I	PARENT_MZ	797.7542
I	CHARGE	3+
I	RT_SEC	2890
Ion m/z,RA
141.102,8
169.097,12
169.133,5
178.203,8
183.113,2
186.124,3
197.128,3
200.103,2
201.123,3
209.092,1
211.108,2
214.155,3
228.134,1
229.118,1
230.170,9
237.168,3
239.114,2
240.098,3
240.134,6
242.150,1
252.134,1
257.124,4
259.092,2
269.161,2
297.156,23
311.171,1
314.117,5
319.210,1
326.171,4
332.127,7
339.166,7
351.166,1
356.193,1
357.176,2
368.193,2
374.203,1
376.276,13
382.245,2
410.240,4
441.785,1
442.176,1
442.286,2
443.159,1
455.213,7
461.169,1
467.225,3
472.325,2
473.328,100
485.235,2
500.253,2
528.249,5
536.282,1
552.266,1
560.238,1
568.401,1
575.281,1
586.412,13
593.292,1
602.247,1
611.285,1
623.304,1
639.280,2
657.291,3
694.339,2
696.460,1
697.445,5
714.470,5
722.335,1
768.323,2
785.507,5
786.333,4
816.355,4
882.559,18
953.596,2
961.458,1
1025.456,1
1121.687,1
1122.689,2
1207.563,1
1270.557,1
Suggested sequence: EVQQPSM[+15.9949]PVEEPAAPAQLPK[+229.1629]
Estimated confidence: fairly high, 95%
Close rivals: none in contention
Molecular formula: C102[13C]4H172N25[15N]O34S | Calculated monoisotopic mass: 2390.2355 Da | Intensity explained: 84% | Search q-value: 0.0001 | Source protein: Hematopoietic lineage cell-specific protein (Hcls1, P49710) | Observed mass: 2390.241 Da | Residues the ladder does not order: E1-V2, P5-M7, P8-E11, P12-A13
What each peak is:
- int PA-CO, 141.102
- int PA, 169.097
- int PV-CO, 169.133
- int PV, 197.128
- int AQ, 200.103
- a2, 201.123
- b2-H2O, 211.108
- int QL-CO, 214.155
- int VQ, 228.134
- b2, 229.118
- intact tag, 230.170
- y2(2+), 237.168
- int PAA, 240.134
- int QL, 242.150
- int QQ, 257.124
- int EE, 259.092
- int PAQ, 297.156
- int AAPA, 311.171
- int PSM[+15.9949]-H2O, 314.117
- int PVE, 326.171
- int PSM[+15.9949], 332.127
- b3-H2O, 339.166
- int VQQ, 356.193
- b3, 357.176
- int APAQ, 368.193
- y1, 376.276
- int PAQL, 410.240
- y6(2+), 441.785
- int PVEE, 455.213
- b4-H2O, 467.225
- y2, 473.328
- b4, 485.235
- int PSM[+15.9949]PV, 528.249
- int PAAPAQ, 536.282
- int PVEEP, 552.266
- y3-H2O, 568.401
- y3, 586.412
- int PVEEPA, 623.304
- int PSM[+15.9949]PVE, 657.291
- y4-H2O, 696.460
- y4-NH3, 697.445
- y4, 714.470
- y5, 785.507
- b7, 816.355
- y6, 882.559
- y7, 953.596
- y9, 1121.687
- b11, 1270.557

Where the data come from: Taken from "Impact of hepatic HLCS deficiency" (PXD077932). Origin (species): Mus musculus. Protease: trypsin. Acquired on Orbitrap Fusion Lumos with HCD.